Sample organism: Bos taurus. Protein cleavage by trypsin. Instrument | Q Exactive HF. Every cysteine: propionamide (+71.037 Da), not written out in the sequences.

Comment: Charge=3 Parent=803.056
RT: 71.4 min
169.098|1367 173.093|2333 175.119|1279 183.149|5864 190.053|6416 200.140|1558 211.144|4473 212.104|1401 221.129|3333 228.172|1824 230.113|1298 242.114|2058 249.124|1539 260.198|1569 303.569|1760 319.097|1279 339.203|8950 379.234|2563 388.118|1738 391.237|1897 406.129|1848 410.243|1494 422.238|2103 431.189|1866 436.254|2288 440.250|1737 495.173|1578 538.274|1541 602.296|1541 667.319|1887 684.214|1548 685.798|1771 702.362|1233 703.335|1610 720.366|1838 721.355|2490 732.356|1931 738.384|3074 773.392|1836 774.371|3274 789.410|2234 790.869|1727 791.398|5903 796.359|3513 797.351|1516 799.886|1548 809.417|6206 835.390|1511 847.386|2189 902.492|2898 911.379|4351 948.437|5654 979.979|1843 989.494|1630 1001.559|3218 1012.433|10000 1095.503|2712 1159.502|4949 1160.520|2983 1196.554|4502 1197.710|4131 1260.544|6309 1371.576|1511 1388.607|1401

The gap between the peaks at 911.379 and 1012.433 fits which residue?
gap=101.054; residue=threonine (T); residue mass=101.048

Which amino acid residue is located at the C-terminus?
Lysine, symbol K.

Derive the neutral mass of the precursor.
2406.146 Da, the result of (m/z minus 1.00728) times 3.

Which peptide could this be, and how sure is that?
ATSNGPPLAPLQTFTDEEM(ox)MIK, 90%; ATSNGPPLAPLQTFTDEEMM(ox)IK, 5%
The fragments leave the site open.

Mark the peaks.
260.198 (y2), 391.237 (y3), 538.274 (y4), 667.319 (y5), 796.359 (y6), 911.379 (y7), 1012.433 (y8), 1159.502 (y9), 1260.544 (y10), 1388.607 (y11), 799.886 (y13²⁺), 835.390 (y14²⁺), 173.093 (b2), 431.189 (b5), 738.384 (b8), 809.417 (b9), 732.356 (y6-CH4SO), 847.386 (y7-CH4SO), 948.437 (y8-CH4SO), 1095.503 (y9-CH4SO), 1196.554 (y10-CH4SO), 1371.576 (y11-NH3), 685.798 (y11-H2O²⁺), 790.869 (y13-H2O²⁺), 979.979 (y17-H2O²⁺), 242.114 (b3-H2O), 720.366 (b8-H2O), 721.355 (b8-NH3), 791.398 (b9-H2O), 169.098 (AP internal), 183.149 (PL-CO internal), 211.144 (PL internal), 212.104 (QT-H2O internal), 221.129 (TF-CO internal), 230.113 (QT internal), 249.124 (TF internal), 339.203 (PLQ internal), 379.234 (PPLA internal), 388.118 (EEM(ox)-H2O internal), 406.129 (EEM(ox) internal), 410.243 (APLQ internal), 440.250 (PLQT internal)

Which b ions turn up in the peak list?
b2, b5, b8 and b9.

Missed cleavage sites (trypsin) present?
The peptide contains none.

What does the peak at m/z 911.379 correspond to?
What appears at m/z 911.379 is y7, namely the last 7 residues (DEEMMIK), charge 1+.